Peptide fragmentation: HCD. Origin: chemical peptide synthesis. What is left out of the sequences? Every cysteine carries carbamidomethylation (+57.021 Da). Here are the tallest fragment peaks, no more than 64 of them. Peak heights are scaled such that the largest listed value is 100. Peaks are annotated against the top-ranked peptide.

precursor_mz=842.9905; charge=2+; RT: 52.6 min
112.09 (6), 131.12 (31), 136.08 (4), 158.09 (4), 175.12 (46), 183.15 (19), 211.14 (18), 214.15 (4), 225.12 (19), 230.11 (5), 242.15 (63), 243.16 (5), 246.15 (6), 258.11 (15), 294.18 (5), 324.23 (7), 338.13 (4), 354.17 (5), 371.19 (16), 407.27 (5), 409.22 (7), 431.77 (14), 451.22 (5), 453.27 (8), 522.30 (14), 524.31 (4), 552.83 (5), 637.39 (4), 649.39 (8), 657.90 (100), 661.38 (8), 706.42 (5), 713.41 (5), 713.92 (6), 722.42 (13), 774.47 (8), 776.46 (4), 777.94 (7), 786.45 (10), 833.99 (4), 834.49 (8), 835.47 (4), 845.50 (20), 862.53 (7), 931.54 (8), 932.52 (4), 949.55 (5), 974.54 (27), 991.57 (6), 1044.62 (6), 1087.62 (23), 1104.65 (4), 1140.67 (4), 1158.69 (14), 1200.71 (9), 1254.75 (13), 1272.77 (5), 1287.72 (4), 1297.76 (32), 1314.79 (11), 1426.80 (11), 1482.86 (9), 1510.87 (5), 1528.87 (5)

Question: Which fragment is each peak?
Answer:
- y1, 175.12
- y2, 246.15
- y3, 409.22
- y4, 522.30
- y7, 862.53
- y7(2+), 431.77
- y8, 991.57
- y9, 1104.65
- y9(2+), 552.83
- y11, 1314.79
- y11(2+), 657.90
- y12(2+), 722.42
- y13(2+), 786.45
- b2, 242.15
- b3, 371.19
- b13, 1510.87
- y1-17, 158.09
- y5-17, 661.38
- y6-17, 774.47
- y7-17, 845.50
- y8-17, 974.54
- y9-17, 1087.62
- y10-17, 1200.71
- y11-17, 1297.76
- y11-17(2+), 649.39
- y12-17, 1426.80
- y12-18(2+), 713.41
- y13-17(2+), 777.94
- b2-17, 225.12
- b3-17, 354.17
- b4-17, 451.22
- a2, 214.15
- a13, 1482.86
- parent-18(2+), 833.99
- parent-17(2+), 834.49
- int PL-28, 183.15
- int PL, 211.14
- int QE-28, 230.11
- int QE, 258.11
- int EPLL, 453.27
- int PLLEA, 524.31
- Imm-R-17, 112.09
- Imm-Y, 136.08
- y12-18(2+)+i, 713.92

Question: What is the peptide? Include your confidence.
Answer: LQEPLLEALRLYAR (0.99)